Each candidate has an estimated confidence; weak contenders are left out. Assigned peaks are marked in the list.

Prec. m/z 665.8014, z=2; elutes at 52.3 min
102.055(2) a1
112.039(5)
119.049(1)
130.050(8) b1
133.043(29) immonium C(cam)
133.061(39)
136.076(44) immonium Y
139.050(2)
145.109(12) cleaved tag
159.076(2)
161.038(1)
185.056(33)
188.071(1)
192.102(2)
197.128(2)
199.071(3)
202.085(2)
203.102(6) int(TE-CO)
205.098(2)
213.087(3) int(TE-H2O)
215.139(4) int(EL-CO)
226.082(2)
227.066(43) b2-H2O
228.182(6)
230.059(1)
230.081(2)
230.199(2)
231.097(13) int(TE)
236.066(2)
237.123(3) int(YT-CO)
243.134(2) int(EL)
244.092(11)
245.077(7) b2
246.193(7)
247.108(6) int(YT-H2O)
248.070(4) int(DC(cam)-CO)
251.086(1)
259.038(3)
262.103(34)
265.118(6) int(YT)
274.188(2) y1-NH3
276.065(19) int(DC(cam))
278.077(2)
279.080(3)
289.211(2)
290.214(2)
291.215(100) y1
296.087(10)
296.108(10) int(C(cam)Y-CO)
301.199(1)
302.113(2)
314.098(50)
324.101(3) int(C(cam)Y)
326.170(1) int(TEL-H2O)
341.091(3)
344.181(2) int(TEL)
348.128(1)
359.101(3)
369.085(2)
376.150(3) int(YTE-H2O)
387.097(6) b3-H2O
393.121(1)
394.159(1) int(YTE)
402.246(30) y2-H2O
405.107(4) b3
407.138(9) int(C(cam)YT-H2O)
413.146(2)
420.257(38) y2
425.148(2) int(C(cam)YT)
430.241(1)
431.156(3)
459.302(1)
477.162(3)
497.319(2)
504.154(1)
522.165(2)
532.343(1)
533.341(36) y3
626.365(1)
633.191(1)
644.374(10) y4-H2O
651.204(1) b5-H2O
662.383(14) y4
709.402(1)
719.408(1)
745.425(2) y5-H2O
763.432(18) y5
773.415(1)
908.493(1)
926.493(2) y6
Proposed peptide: (ac)-SDC(cam)YTELEK(itraq4) (confident)
PTMs: acetylation on the N-terminus, carbamidomethylation on C3 and an iTRAQ 4-plex tag on K9
Precursor mass error: +0.2 ppm
Intensity explained: 65%
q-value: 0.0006
Source protein: Protein S100-A16 (S100A16, Q96FQ6)

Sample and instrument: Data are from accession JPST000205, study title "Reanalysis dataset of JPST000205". The biological material was derived from Homo sapiens. Experimental condition: strain: HCT116; material: cells; health: colorectal cancer; itraq mix: metastatic clone (116, 117) vs non-metastatic parent clone (114, 115). Digest: trypsin. The instrument was LTQ Orbitrap Velos.